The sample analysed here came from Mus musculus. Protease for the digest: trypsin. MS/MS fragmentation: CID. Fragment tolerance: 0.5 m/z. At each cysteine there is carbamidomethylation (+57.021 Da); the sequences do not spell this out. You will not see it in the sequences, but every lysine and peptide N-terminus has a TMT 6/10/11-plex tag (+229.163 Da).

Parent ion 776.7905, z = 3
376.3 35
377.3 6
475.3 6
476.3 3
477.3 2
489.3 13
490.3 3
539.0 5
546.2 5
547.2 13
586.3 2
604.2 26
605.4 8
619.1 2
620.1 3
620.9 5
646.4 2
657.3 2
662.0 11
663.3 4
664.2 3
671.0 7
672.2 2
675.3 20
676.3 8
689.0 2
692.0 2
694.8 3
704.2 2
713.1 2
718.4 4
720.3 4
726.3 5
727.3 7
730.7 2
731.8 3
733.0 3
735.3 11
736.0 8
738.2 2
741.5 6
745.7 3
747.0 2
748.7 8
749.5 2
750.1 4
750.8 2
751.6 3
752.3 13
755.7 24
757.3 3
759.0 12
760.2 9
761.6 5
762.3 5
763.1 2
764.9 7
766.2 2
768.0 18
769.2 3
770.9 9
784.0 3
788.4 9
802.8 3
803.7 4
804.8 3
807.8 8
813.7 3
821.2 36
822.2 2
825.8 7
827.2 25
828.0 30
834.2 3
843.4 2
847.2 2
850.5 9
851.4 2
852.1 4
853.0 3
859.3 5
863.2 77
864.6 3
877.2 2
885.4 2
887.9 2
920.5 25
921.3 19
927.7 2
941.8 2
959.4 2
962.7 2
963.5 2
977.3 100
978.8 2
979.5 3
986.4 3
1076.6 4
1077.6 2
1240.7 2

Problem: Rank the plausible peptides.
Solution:
1. LIHELAAVYTEAIADIK	near certain

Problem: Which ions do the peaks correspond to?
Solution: 376.3 (y1+); 489.3 (y2+); 604.2 (y3+); 675.3 (y4+); 788.4 (y5+); 1076.6 (b8+); 735.3 (b11++); 827.2 (b13++); 863.2 (b14++); 920.5 (b15++); 586.3 (y3-H2O+); 657.3 (y4-H2O+); 662.0 (b10-H2O++); 977.3 (b16++ or b7+); 377.3 (y1+ isotope); 490.3 (y2+ isotope); 605.4 (y3+ isotope); 1077.6 (b8+ isotope)

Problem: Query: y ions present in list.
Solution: y1, y2, y3, y4 and y5.